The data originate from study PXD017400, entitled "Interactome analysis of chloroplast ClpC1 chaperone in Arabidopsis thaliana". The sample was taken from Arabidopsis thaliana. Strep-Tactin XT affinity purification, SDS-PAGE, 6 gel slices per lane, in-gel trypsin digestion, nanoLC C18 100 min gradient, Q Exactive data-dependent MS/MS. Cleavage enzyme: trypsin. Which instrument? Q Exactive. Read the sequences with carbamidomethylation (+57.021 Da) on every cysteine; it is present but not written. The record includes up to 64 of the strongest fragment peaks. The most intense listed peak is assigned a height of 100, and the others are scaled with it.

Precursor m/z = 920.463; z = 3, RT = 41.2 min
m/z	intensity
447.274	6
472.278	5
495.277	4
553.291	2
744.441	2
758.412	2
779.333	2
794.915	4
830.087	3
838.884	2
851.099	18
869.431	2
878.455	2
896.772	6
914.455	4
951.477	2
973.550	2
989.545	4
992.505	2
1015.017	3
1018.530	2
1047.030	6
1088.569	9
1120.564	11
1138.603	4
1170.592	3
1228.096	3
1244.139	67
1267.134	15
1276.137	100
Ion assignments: 447.274 [y4]; 989.545 [y9]; 495.277 [y9^2+]; 1047.030 [y18^2+]; 1120.564 [y19^2+]; 1276.137 [y22^2+]; 851.099 [y22^3+]; 758.412 [y7-H2O]; 1088.569 [y19-CH4SO^2+]; 1244.139 [y22-CH4SO^2+]; 1267.134 [y22-H2O^2+]; 914.455 [precursor-H2O^3+]
Match: AHPDVFNMM[Oxidation]LQILEDGRLTDSKGR
Assignment confidence: speculative
Also possible: AHPDVFNM[Oxidation]MLQILEDGRLTDSKGR, speculative
Neutral mass: 2758.367 Da